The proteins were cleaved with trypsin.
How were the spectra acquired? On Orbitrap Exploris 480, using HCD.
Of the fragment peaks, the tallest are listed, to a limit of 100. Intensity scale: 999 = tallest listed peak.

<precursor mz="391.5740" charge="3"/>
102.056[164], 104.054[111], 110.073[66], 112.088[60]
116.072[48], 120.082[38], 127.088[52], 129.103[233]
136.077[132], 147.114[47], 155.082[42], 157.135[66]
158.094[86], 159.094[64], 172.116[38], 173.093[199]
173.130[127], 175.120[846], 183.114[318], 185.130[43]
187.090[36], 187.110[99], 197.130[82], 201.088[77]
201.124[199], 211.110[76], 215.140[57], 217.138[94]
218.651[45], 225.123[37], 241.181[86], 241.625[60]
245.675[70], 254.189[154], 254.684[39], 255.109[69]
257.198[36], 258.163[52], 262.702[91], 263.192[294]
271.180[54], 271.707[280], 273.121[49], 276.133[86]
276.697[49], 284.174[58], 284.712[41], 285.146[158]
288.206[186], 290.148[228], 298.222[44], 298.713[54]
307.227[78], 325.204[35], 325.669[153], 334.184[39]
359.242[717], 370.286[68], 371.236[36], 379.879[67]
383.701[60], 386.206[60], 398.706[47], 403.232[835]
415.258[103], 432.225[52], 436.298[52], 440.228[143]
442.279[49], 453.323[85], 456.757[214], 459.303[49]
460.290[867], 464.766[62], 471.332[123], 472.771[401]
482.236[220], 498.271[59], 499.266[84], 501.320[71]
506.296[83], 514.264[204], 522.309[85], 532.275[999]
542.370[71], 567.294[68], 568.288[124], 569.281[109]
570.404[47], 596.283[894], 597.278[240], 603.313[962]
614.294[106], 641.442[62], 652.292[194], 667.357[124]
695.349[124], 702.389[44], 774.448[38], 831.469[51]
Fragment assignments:
* 175.120 = y1
* 290.148 = y2
* 403.232 = y3
* 532.275 = y4
* 603.313 = y5
* 702.389 = y6
* 257.198 = b2
* 129.103 = b2²⁺
* 370.286 = b3
* 471.332 = b4
* 570.404 = b5
* 641.442 = b6
* 158.094 = y1-NH3
* 273.121 = y2-NH3
* 386.206 = y3-NH3
* 514.264 = y4-H2O
* 453.323 = b4-H2O
* 276.697 = b5-H2O²⁺
* 102.056 = imm E
* 112.088 = imm R-NH3
Matches: {"KKITVAELDR": "99%"}
Mods: none | Error: +6.6 ppm | Intensity explained: 34% | Bond coverage: 8 of 9 | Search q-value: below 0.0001 | Stretches of unproven order: none